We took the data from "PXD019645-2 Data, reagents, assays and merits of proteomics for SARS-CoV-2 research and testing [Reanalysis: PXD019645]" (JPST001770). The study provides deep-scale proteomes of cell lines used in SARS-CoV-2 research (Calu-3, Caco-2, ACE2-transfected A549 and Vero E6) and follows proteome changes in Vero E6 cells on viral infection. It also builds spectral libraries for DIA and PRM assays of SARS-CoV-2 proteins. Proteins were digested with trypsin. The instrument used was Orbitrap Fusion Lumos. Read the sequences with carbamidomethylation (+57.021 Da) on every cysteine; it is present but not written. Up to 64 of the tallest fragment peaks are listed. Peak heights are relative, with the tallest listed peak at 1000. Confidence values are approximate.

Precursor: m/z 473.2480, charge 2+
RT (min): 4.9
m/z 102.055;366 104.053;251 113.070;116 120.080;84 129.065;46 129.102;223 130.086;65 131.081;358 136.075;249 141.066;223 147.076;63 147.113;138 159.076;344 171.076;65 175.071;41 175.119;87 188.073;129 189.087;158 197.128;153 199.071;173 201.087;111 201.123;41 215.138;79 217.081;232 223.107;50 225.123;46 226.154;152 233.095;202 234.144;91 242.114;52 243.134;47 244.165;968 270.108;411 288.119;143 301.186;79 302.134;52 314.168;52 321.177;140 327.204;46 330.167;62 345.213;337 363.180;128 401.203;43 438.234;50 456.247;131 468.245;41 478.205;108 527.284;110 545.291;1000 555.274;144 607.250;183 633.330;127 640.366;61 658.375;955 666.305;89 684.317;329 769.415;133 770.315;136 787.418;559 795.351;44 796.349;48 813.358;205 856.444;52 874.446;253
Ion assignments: {"147.113": "y1", "244.165": "y2", "345.213": "y3", "545.291": "y5", "658.375": "y6", "787.418": "y7", "874.446": "y8", "159.076": "b2", "288.119": "b3", "401.203": "b4", "129.102": "y1-H2O", "130.086": "y1-NH3", "226.154": "y2-H2O", "327.204": "y3-H2O", "456.247": "y4-H2O", "527.284": "y5-H2O", "640.366": "y6-H2O", "321.177": "y6-NH3^2+", "769.415": "y7-H2O", "856.444": "y8-H2O", "141.066": "b2-H2O", "270.108": "b3-H2O", "684.317": "b7-H2O", "131.081": "a2", "189.087": "int. SE-CO", "199.071": "int. SE-H2O", "201.087": "int. AE", "215.138": "int. EL-CO", "217.081": "int. SE", "225.123": "int. EL-H2O", "243.134": "int. EL", "302.134": "int. AET", "314.168": "int. ELA", "330.167": "int. SEL", "102.055": "imm(E)"}
Interpretation: ASELAETPK
Match probability: 99%
Mods: none; Calculated mass: 944.4815 Da; Mass error: -0.0 ppm; Matched intensity: 73%; Bond coverage: 7 of 8; Precursor neutral mass: 944.481 Da